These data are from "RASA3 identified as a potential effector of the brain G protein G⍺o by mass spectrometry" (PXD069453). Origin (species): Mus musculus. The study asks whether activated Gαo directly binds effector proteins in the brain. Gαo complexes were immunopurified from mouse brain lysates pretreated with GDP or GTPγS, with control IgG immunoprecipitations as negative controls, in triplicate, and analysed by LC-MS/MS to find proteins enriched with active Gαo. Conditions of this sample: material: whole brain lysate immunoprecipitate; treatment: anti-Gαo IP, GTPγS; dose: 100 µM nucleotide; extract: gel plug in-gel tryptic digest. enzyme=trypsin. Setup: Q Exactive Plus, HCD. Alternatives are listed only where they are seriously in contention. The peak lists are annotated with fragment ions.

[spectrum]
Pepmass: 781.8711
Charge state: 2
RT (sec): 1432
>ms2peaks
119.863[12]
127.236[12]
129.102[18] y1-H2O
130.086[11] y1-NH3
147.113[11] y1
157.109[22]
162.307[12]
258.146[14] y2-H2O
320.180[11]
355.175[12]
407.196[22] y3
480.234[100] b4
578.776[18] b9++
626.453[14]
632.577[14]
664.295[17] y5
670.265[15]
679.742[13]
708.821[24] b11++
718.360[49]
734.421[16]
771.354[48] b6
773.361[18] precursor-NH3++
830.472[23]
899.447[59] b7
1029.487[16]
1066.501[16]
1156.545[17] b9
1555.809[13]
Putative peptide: RHADQYKEQMEK
P(correct): 90%
Calculated mass: 1561.7307 Da | Share of listed intensity explained: 58% | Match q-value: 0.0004 | Protein match: Myosin-10 (Myh10, Q61879) | Position in protein: 1863-1874 | Precursor neutral mass: 1561.728 Da | Stretches of unproven order: R1-D4, Q5-Y6, E8-Q9, M10-E11